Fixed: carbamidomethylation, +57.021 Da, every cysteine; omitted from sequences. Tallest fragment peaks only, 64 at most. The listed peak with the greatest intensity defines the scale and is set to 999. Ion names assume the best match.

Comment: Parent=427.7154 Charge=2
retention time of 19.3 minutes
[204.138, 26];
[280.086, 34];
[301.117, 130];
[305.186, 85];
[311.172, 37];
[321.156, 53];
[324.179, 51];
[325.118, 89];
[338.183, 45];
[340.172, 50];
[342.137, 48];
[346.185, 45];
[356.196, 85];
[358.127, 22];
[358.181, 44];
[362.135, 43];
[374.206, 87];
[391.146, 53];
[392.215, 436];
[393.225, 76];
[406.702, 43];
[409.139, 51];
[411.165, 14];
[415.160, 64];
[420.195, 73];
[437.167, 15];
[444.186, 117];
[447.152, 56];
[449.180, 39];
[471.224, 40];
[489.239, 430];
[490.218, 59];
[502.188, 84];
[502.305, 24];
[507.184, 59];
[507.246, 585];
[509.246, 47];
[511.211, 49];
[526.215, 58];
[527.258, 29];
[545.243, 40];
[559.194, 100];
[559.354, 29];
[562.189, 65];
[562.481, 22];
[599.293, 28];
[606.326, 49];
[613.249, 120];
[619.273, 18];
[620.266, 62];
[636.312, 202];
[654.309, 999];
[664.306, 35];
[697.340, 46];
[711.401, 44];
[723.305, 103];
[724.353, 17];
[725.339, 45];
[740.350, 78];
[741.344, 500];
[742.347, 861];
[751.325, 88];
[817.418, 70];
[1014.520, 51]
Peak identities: 204.138 -> y2 +GK | 305.186 -> y3 +T | 392.215 -> y4 +S | 507.246 -> y5 +N(deam) | 654.309 -> y6 +F | 741.344 -> y7 +S | 374.206 -> y4-H2O | 489.239 -> y5-H2O | 490.218 -> y5-NH3 | 636.312 -> y6-H2O | 437.167 -> internal SFN(deam)S
Shortlist: {"ISFN(deam)STGK": "99%"}
Error: -2.2 ppm
Backbone bonds with an ion: 6 of 7
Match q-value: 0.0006
Species: Flavobacterium johnsoniae
Order not fixed by the main ion series: G7-K8

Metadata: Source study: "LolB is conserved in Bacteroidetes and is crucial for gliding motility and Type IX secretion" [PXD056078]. Derived from Flavobacterium johnsoniae. Digestion enzyme: trypsin. Data acquired on timsTOF Pro.